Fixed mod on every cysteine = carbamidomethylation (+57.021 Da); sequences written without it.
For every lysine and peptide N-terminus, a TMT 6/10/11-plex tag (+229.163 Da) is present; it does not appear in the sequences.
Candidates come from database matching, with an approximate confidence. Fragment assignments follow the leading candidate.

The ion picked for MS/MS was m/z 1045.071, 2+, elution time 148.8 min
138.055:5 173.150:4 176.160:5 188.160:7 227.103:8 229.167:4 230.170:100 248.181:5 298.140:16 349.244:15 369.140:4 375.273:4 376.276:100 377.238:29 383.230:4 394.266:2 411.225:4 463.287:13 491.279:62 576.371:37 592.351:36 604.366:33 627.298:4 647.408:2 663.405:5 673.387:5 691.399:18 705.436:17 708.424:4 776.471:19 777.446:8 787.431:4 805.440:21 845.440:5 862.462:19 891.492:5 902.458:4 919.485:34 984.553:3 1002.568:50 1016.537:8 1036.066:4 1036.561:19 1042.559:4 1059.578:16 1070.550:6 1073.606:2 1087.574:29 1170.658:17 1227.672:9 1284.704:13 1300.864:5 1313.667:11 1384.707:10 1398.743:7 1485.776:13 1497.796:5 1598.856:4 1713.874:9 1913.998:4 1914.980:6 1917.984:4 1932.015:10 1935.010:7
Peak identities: y1 +K at 376.276 | y3 +TD at 592.351 | y4 +I at 705.436 | y5 +A at 776.471 | y7 +PE at 1002.568 | y8 +A at 1073.606 | y9 +P at 1170.658 | y10 +G at 1227.672 | y11 +G at 1284.704 | y12 +N at 1398.743 | y13 +S at 1485.776 | b1 +F at 377.238 | b2 +N at 491.279 | b3 +I at 604.366 | b4 +S at 691.399 | b5 +N at 805.440 | b6 +G at 862.462 | b7 +G at 919.485 | b8 +P at 1016.537 | b9 +A at 1087.574 | b11 +PE at 1313.667 | b12 +A at 1384.707 | b13 +I at 1497.796 | b15 +TD at 1713.874 | y7-H2O at 984.553 | b4-H2O at 673.387 | b5-H2O at 787.431 | b6-NH3 at 845.440 | b7-NH3 at 902.458 | b9-NH3 at 1070.550 | a1 at 349.244 | a2 at 463.287 | a3 at 576.371 | a4 at 663.405 | a5 at 777.446 | a7 at 891.492 | a9 at 1059.578 | precursor-H2O++ at 1036.066 | precursor-NH3++ at 1036.561 | PE internal at 227.103 | APE internal at 298.140 | PEAI internal at 411.225 | PEAITD internal at 627.298 | whole tag at 230.170
Candidate peptides: {"FNISNGGPAPEAITDK": "99%"}
Mods: only the fixed ones
Share of listed intensity explained: 90%
Backbone bonds with an ion: 13 of 15
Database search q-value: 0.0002

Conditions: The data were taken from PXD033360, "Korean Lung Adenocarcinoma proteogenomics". Origin (species): Homo sapiens. The sample: material: lung tissue; clinical group: never-smoker lung adenocarcinoma without EGFR or ALK alteration; extract: tryptic peptides, high-pH reversed-phase fraction, global proteome; fraction: 21. Proteolysis: trypsin. How were the spectra acquired? On Q Exactive, using HCD.